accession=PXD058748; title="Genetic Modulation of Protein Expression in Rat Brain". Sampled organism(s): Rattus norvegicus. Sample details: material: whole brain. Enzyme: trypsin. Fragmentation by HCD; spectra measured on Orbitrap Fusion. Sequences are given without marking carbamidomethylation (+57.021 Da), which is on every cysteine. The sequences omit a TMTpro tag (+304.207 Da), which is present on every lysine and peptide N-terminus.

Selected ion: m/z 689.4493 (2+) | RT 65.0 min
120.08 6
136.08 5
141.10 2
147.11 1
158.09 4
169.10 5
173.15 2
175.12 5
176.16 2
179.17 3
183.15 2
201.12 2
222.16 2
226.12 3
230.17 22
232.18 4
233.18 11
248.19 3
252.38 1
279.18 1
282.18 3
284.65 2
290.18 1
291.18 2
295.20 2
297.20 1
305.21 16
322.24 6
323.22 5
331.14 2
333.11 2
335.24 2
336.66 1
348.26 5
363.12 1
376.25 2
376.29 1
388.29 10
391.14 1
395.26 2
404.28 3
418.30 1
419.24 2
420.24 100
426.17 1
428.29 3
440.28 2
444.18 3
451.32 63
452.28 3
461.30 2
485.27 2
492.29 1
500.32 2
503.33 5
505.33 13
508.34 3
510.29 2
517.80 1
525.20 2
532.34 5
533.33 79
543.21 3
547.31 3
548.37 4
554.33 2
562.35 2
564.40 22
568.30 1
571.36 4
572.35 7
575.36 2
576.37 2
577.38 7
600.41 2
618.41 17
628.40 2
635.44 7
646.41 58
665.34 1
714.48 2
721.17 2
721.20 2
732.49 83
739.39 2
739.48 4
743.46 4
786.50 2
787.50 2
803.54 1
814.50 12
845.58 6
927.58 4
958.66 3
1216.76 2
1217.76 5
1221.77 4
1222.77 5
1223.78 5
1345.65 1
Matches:
1) DLLPAIK | tentative, 50%
2) DILPAIK | tentative, 50%
Neutral mass: 1376.884 Da
Fragment matches, taking the likeliest candidate: y1 451.32 | y2 564.40 | y3 635.44 | y4 732.49 | y5 845.58 | y6 958.66 | b1 420.24 | b2 533.33 | b3 646.41 | b4 743.46 | b5 814.50 | b6 927.58 | y4-H2O 714.48 | b3-H2O 628.40 | a2 505.33 | a3 618.41 | a5 786.50 | int PA-CO 141.10 | int PA 169.10 | int LPA 282.18 | int LLPA 395.26 | whole tag 305.21 | a5 13C 787.50